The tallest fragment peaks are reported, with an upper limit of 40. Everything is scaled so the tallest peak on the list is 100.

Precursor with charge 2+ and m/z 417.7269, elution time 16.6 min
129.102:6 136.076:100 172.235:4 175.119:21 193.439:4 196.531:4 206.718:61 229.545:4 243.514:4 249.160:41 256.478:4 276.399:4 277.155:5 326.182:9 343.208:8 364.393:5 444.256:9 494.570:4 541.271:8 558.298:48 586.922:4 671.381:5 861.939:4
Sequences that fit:
1. YLNTPAR: 99%
PTMs: none
Formula: C37H59N11O11
Theoretical neutral mass: 833.4396 Da
Error: -0.4 ppm
Organism: Pyrococcus furiosus
Neutral mass: 833.439 Da
Stretches of unproven order: P5-A6
Explained peaks: 136.076 immonium Y | 175.119 y1 | 249.160 a2 | 277.155 b2 | 326.182 y3-NH3 | 343.208 y3 | 444.256 y4 | 541.271 y5-NH3 | 558.298 y5 | 671.381 y6

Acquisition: Sample origin: Pyrococcus furiosus. His-tag pulldown on MagneHis beads from lysed cells, acetone precipitation, SDS-PAGE with 23 gel slices, in-gel trypsin digestion, C18 nanoLC, Q Exactive HF DDA Top30; Mascot-merged results per lane. Sample conditions: material: His-tag affinity eluate from cell lysate; genotype: His-tagged rpoD (RNA polymerase subunit D); treatment: pulldown bait: His-tagged RNA polymerase; time: 12 hours growth; medium: half-strength SME with yeast extract, peptone, pyruvate; setting: 95 °C, anaerobic. The proteins had been digested by trypsin. Instrument of acquisition: Q Exactive HF.